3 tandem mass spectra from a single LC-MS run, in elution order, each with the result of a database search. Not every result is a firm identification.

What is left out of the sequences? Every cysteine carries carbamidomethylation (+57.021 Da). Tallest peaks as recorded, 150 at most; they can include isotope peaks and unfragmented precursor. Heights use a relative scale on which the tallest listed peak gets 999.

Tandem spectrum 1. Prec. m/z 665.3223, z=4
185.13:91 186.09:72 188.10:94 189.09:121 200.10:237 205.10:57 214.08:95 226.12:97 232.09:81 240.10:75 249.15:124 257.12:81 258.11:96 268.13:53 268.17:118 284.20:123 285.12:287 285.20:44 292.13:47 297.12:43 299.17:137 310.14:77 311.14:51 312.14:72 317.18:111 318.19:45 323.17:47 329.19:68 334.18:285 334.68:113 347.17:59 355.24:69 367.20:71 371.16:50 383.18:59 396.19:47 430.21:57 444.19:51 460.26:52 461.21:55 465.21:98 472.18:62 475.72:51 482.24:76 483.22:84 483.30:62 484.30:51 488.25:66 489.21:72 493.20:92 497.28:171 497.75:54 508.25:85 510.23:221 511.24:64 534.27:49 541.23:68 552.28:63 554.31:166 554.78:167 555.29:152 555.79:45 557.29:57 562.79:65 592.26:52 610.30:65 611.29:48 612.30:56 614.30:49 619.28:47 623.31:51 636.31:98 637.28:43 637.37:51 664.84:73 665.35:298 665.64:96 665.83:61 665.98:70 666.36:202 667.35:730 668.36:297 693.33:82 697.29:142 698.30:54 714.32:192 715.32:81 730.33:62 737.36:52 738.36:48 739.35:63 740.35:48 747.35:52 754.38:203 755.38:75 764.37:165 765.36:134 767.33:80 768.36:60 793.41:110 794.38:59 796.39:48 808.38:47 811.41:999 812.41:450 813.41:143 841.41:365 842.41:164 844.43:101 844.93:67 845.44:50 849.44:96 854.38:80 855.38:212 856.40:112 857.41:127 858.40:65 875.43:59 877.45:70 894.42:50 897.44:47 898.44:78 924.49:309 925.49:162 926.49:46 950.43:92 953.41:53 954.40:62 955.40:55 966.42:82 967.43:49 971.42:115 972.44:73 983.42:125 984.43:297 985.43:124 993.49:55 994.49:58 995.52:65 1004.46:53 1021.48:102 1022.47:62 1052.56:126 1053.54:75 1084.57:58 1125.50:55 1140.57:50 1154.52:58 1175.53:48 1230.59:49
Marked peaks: 329.19 y3+, 497.28 y5+, 249.15 y5++, 554.31 y6+, 667.35 y7+, 334.18 y7++, 754.38 y8+, 811.41 y9+, 924.49 y10+, 995.52 y11+, 1052.56 y12+, 844.43 y19++, 614.30 y28++++, 205.10 b2+, 489.21 b5+, 714.32 b8+, 971.42 b11+, 1125.50 b13+, 737.36 y8-NH3+, 794.38 y9-NH3+, 472.18 b5-NH3+, 697.29 b8-NH3+, 953.41 b11-H2O+, 954.40 b11-NH3+, 461.21 a5+, 226.12 int(PGA), 240.10 int(P(ox)GS-H2O), 257.12 int(AGQ), 258.11 int(P(ox)GS), 268.13 int(P(ox)GP), 285.12 int(P(ox)GN), 299.17 int(GAIG), 323.17 int(PGPA), 396.19 int(PGAP(ox)G), 483.22 int(PGAP(ox)GS), 508.25 int(PGPAGQ), 510.23 int(P(ox)GNPGA), 334.68 y7++ isotope, 511.24 int(P(ox)GNPGA) isotope, 668.36 y7+ isotope, 698.30 b8-NH3+ isotope, 715.32 b8+ isotope, 738.36 y8-NH3+ isotope, 755.38 y8+ isotope, 812.41 y9+ isotope, 813.41 y9+ 2nd isotope, 844.93 y19++ isotope, 925.49 y10+ isotope, 926.49 y10+ 2nd isotope, 955.40 b11-NH3+ isotope
Sequence: GFP(ox)GNPGAP(ox)GSPGPAGQQGAIGSP(ox)GPAGPR
Est. probability: 35%
Measured neutral mass: 2657.260 Da

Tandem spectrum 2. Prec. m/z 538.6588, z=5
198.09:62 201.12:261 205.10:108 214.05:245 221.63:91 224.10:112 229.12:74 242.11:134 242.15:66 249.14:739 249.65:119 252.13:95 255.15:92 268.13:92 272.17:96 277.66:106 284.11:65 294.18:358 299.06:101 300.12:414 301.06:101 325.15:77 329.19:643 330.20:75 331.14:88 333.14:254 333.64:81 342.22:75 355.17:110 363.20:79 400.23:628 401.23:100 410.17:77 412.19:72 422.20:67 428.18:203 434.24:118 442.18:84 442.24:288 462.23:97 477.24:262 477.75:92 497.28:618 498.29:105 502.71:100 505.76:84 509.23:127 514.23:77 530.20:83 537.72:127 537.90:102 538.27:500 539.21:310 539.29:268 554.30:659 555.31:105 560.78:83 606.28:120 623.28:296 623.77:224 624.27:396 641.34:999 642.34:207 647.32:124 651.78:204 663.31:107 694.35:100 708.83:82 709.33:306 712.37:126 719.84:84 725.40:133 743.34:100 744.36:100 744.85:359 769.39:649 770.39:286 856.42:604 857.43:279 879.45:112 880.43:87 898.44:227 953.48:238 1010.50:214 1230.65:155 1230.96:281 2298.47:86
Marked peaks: 272.17 y2+, 329.19 y3+, 400.23 y4+, 497.28 y5+, 249.14 y5++, 554.30 y6+, 277.66 y6++, 641.34 y7+, 712.37 y8+, 769.39 y9+, 856.42 y10+, 953.48 y11+, 477.24 y11++, 1010.50 y12+, 505.76 y12++, 205.10 b2+, 462.23 b5+, 647.32 b7+, 898.44 b10+, 255.15 y2-NH3+, 560.78 y13-H2O++, 331.14 b4-H2O+, 880.43 b10-H2O+, 434.24 a5+, 224.10 int(GPS-H2O), 242.11 int(GPS), 252.13 int(GPP), 268.13 int(GPP(ox)), 300.12 int(P(ox)GE), 325.15 int(GPP(ox)G), 422.20 int(PGPP(ox)G), 428.18 int(P(ox)GEQ), 509.23 int(PGPP(ox)GS), 249.65 y5++ isotope, 330.20 y3+ isotope, 401.23 y4+ isotope, 477.75 y11++ isotope, 498.29 y5+ isotope, 642.34 y7+ isotope, 770.39 y9+ isotope, 857.43 y10+ isotope
Sequence: GFSGLQGPPGPP(ox)GSP(ox)GEQGPSGASGPAGPR
Est. probability: 65%
Measured neutral mass: 2688.258 Da

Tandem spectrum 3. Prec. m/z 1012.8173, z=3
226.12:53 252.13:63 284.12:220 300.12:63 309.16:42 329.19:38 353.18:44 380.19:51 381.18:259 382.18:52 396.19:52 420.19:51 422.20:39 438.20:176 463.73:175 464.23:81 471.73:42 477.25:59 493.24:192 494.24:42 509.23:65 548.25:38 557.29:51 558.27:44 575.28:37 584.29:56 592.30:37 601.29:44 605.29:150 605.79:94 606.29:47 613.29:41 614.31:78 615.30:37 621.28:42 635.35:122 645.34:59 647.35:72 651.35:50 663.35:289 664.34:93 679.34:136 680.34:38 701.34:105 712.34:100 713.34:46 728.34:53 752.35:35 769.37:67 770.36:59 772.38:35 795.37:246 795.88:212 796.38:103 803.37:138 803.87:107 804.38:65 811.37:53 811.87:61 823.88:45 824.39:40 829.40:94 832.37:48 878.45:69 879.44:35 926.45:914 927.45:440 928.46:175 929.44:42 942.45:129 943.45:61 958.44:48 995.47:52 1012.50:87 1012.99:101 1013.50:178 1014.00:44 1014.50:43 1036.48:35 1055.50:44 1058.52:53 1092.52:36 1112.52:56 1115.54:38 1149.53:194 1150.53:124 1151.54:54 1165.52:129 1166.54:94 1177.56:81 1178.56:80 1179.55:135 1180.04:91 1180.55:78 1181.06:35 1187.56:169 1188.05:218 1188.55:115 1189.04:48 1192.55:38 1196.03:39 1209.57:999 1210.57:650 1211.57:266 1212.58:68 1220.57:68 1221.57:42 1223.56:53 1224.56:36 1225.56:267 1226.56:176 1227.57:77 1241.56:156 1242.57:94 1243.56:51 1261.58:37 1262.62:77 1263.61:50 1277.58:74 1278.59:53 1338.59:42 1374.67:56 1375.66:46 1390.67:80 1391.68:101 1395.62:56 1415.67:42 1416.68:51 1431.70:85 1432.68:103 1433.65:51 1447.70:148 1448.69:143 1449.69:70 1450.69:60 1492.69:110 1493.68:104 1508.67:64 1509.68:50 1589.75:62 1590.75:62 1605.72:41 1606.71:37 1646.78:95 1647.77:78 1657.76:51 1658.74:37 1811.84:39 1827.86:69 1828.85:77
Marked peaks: 329.19 y3+, 557.29 y5+, 614.31 y6+, 701.34 y7+, 772.38 y8+, 829.40 y9+, 926.45 y10+, 463.73 y10++, 1055.50 y11+, 1112.52 y12+, 1209.57 y13+, 605.29 y13++, 1338.59 y14+, 1395.62 y15+, 1492.69 y16+, 1589.75 y17+, 795.37 y17++, 1646.78 y18+, 823.88 y18++, 1187.56 y25++, 1433.65 y31++, 592.30 b7+, 663.35 b8+, 1058.52 b12+, 1115.54 b13+, 1262.62 b14+, 1390.67 b15+, 1447.70 b16+, 1827.86 b20+, 811.37 y9-H2O+, 548.25 y12-NH3++, 1192.55 y13-NH3+, 645.34 b8-H2O+, 635.35 a8+, 226.12 int(PQ), 252.13 int(GPP), 284.12 int(PGE), 309.16 int(GPPG), 380.19 int(QGPP), 381.18 int(PPGE), 396.19 int(P(ox)GPQ), 422.20 int(P(ox)GPPG), 438.20 int(PGEPG), 493.24 int(P(ox)GPPGA), 382.18 int(PPGE) isotope, 464.23 y10++ isotope, 494.24 int(P(ox)GPPGA) isotope, 605.79 y13++ isotope, 606.29 y13++ 2nd isotope, 795.88 y17++ isotope, 796.38 y17++ 2nd isotope, 824.39 y18++ isotope, 927.45 y10+ isotope, 928.46 y10+ 2nd isotope, 1210.57 y13+ isotope, 1211.57 y13+ 2nd isotope, 1212.58 y13+ 3rd isotope, 1391.68 b15+ isotope, 1448.69 b16+ isotope, 1449.69 b16+ 2nd isotope, 1450.69 b16+ 3rd isotope, 1493.68 y16+ isotope, 1590.75 y17+ isotope, 1647.77 y18+ isotope, 1828.85 b20+ isotope
Sequence: GLP(ox)GPPGAP(ox)GPQGFQGPPGEPGEPGASGPMGPR
Est. probability: 35%
Runners-up: GLPGPP(ox)GAP(ox)GPQGFQGPPGEPGEPGASGPMGPR (confidence 35%)
Measured neutral mass: 3035.430 Da

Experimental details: The analysed material came from Homo sapiens. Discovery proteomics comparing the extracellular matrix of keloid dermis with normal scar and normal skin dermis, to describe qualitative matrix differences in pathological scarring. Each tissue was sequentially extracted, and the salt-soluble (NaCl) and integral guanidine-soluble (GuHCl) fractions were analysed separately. Sample conditions: material: dermis (de-epithelialized skin); extract: 4 M guanidine hydrochloride (integral ECM fraction). Enzyme used for proteolysis: trypsin. Spectra from Q Exactive.